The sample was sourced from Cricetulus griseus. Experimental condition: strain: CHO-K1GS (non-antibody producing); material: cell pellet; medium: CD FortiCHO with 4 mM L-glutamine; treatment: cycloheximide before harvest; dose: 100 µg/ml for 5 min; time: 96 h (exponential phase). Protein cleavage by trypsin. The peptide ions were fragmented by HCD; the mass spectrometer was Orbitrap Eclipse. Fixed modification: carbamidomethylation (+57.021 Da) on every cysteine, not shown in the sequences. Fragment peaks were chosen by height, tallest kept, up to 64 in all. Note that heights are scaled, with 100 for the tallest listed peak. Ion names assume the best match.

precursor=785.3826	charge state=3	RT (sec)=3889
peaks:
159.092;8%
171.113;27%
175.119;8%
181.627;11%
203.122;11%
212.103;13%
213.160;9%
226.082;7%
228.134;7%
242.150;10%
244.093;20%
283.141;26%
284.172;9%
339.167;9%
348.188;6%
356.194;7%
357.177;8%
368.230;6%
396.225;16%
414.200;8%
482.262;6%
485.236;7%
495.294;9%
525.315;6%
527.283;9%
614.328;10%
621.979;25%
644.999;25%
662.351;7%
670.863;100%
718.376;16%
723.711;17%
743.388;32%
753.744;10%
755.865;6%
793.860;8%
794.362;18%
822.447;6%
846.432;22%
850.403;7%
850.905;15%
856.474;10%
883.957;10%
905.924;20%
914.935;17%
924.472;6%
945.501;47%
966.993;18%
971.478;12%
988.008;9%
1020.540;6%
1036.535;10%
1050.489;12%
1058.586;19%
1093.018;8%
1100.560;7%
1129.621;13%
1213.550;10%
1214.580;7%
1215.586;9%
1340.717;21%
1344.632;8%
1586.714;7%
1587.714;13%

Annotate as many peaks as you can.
{"y2": 284.172, "y4": 525.315, "y6": 743.388, "y7": 856.474, "y10": 1214.580, "y13": 1586.714, "y13++": 793.860, "y14++": 850.403, "b2": 171.113, "b4": 414.200, "b5": 527.283, "y15-NH3++": 905.924, "y10 M+1": 1215.586, "y13 M+1": 1587.714}

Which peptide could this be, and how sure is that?
AVENIQINEEDNEISMLQHK [very high]